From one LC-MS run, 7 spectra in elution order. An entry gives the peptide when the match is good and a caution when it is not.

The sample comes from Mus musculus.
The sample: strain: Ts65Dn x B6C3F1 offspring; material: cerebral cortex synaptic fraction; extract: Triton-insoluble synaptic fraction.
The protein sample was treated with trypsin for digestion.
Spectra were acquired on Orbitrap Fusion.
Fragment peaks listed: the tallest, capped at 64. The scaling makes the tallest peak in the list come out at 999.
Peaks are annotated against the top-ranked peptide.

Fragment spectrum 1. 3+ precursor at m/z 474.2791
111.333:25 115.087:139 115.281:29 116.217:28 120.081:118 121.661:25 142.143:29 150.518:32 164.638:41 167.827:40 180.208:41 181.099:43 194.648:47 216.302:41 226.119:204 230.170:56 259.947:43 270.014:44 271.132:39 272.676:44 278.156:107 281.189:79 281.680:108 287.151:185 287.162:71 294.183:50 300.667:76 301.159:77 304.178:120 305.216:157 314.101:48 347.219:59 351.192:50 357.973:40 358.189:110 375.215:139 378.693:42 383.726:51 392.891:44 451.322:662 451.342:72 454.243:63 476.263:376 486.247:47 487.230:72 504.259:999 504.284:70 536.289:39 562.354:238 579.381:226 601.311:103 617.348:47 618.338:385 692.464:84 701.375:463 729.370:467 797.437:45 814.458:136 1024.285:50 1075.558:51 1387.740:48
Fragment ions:
451.322  y1 +K[+304.2071]
579.381  y2 +Q
692.464  y3 +L
304.178  b2 +FR
375.215  b3 +A
504.259  b4 +E
601.311  b5 +P
301.159  b5++
729.370  b6 +Q
562.354  y2-NH3
281.680  y2-NH3++
287.151  b2-NH3
358.189  b3-NH3
486.247  b4-H2O
487.230  b4-NH3
347.219  a3
476.263  a4
701.375  a6
226.119  int(PQ)
454.243  int(RAEP)
120.081  imm. F
305.216  intact tag
Proposed peptide: FRAEPQLQK[+304.2071]
Posterior probability: 99%
Close rivals: none
Cleavages seen: 7 of 8
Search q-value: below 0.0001

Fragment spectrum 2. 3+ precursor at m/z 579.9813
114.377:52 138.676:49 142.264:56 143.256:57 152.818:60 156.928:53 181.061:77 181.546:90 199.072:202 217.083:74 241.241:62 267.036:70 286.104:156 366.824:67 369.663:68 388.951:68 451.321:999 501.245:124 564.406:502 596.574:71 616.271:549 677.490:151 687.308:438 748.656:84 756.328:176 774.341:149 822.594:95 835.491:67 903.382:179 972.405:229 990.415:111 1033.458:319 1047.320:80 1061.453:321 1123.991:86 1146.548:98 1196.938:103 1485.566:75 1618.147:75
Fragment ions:
451.321  y1 +K[+304.2071]
564.406  y2 +L
677.490  y3 +L
501.245  b5
616.271  b6 +D
687.308  b7 +A
774.341  b8 +S
903.382  b9 +E
990.415  b10 +S
1061.453  b11 +A
756.328  b8-H2O
972.405  b10-H2O
1033.458  a11
199.072  int(DT-H2O)
217.083  int(DT)
Proposed peptide: RDTAGDASESALLK[+304.2071]
Posterior probability: 99%
Close rivals: none
Cleavages seen: 9 of 13
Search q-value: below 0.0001

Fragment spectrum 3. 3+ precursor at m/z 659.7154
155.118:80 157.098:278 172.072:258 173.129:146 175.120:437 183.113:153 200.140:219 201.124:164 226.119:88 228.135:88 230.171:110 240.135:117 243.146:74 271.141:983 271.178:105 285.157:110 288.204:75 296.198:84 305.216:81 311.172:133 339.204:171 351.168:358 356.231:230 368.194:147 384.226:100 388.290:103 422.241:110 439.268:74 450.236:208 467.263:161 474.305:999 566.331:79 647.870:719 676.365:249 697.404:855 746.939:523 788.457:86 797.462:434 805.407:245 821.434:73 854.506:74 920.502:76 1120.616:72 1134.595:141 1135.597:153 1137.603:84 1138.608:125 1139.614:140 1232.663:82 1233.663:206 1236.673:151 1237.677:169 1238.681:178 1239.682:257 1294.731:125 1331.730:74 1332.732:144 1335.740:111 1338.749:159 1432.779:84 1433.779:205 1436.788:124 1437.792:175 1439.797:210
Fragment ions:
175.120  y1 +R
288.204  y2 +L
474.305  y4 +SV
676.365  y6 +SD
805.407  y7 +E
1294.731  y9 +GK[+304.2071]
647.870  y9++
697.404  y10++ +V
746.939  y11++ +V
797.462  y12++ +T
157.098  b2 +VG
271.141  b3 +N
384.226  b4 +L
271.178  y2-NH3
788.457  y12-H2O++
467.263  b5-H2O
566.331  b6-H2O
243.146  a3
356.231  a4
172.072  int(GN)
173.129  int(TV-CO)
183.113  int(TV-H2O)
200.140  int(NL-CO)
201.124  int(TV)
228.135  int(NL)
285.157  int(GNL)
305.216  intact tag
Proposed peptide: VGNLTVVGK[+304.2071]ESDSVLR
Posterior probability: 99%
Close rivals: none
Cleavages seen: 11 of 15
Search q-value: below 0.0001

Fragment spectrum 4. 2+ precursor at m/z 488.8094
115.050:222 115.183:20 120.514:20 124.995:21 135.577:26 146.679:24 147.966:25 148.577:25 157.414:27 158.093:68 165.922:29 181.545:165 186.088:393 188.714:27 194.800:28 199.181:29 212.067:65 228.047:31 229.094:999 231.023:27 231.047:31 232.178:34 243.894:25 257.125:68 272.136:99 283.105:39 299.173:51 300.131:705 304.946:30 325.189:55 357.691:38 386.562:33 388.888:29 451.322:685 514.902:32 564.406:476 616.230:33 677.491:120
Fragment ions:
451.322  y1 +K[+304.2071]
564.406  y2 +I
677.491  y3 +L
115.050  b2 +GG
186.088  b3 +A
300.131  b4 +N
283.105  b4-NH3
158.093  a3
272.136  a4
299.173  int(ANL)
Proposed peptide: GGANLIK[+304.2071]
Posterior probability: 95%
Close rivals: none
Cleavages seen: 5 of 6
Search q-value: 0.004

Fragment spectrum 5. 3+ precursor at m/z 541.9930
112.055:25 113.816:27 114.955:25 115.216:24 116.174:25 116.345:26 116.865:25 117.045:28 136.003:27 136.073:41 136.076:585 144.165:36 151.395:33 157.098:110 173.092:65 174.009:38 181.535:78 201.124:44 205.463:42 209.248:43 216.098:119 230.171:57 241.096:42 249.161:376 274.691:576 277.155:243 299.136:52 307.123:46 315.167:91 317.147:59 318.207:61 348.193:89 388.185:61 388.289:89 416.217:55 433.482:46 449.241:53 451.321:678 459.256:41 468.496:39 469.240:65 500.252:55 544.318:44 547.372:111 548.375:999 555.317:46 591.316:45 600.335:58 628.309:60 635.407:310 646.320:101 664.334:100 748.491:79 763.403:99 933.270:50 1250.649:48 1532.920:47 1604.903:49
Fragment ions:
451.321  y1 +K[+304.2071]
548.375  y2 +P
274.691  y2++
635.407  y3 +S
318.207  y3++
748.491  y4 +L
277.155  b2 +YL
348.193  b3 +A
449.241  b4 +T
664.334  b6 +SQ
763.403  b7 +V
646.320  b6-H2O
249.161  a2
173.092  int(AT)
201.124  int(LS)
216.098  int(SQ)
299.136  int(TSQ-H2O)
315.167  int(SQV)
317.147  int(TSQ)
388.185  int(ATSQ)
416.217  int(TSQV)
136.076  imm. Y
Proposed peptide: YLATSQVLLSPK[+304.2071]
Posterior probability: 99%
Close rivals: none
Cleavages seen: 9 of 11
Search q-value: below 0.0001

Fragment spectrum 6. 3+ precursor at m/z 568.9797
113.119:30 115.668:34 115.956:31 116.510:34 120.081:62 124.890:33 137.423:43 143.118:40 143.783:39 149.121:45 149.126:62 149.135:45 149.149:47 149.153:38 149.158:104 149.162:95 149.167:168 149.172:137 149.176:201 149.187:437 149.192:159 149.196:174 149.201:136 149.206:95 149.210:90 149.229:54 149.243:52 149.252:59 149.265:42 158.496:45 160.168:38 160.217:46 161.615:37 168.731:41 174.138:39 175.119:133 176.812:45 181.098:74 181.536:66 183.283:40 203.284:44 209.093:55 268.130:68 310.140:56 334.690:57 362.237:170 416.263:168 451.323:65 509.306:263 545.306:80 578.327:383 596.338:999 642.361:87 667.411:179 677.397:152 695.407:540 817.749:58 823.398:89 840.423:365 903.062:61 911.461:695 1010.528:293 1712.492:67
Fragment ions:
175.119  y1 +R
416.263  y3 +LQ
545.306  y4 +E
642.361  y5 +P
840.423  y7 +DT[-18.0106]
911.461  y8 +A
1010.528  y9 +V
362.237  b1 +[+304.2071]-G
509.306  b2 +F
596.338  b3 +S
695.407  b4 +V
823.398  y7-NH3
578.327  b3-H2O
677.397  b4-H2O
667.411  a4
181.098  int(T[-18.0106]P)
310.140  int(T[-18.0106]PE)
120.081  imm. F
Proposed peptide: [+304.2071]-GFSVVADT[-18.0106]PELQR
Posterior probability: 70%
Close rivals: [+304.2071]-GFSVVAD[-18.0106]TPELQR (prob. 20%)

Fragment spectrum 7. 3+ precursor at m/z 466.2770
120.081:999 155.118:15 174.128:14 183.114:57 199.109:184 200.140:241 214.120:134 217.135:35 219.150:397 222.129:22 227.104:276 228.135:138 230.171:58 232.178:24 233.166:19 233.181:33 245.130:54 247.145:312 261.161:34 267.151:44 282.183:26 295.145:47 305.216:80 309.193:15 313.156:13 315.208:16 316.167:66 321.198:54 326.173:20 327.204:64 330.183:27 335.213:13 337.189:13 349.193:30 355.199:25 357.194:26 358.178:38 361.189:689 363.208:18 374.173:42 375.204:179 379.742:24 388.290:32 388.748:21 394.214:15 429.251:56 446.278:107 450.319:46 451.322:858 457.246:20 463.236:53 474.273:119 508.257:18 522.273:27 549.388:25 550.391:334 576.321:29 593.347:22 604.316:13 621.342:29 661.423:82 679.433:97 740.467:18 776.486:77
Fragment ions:
451.322  y1 +K[+304.2071]
550.391  y2 +V
679.433  y3 +E
776.486  y4 +P
388.748  y4++
247.145  b2 +FV
361.189  b3 +N
474.273  b4 +L
621.342  b5 +F
661.423  y3-H2O
379.742  y4-H2O++
457.246  b4-NH3
604.316  b5-NH3
219.150  a2
446.278  a4
593.347  a5
199.109  int(PE-CO)
200.140  int(NL-CO)
214.120  int(VN)
217.135  int(FP-CO)
227.104  int(PE)
228.135  int(NL)
233.166  int(LF-CO)
245.130  int(FP)
261.161  int(LF)
326.173  int(PEV)
327.204  int(VNL)
374.173  int(FPE)
375.204  int(NLF)
120.081  imm. F
305.216  intact tag
Proposed peptide: FVNLFPEVK[+304.2071]
Posterior probability: 99%
Close rivals: none
Cleavages seen: 7 of 8
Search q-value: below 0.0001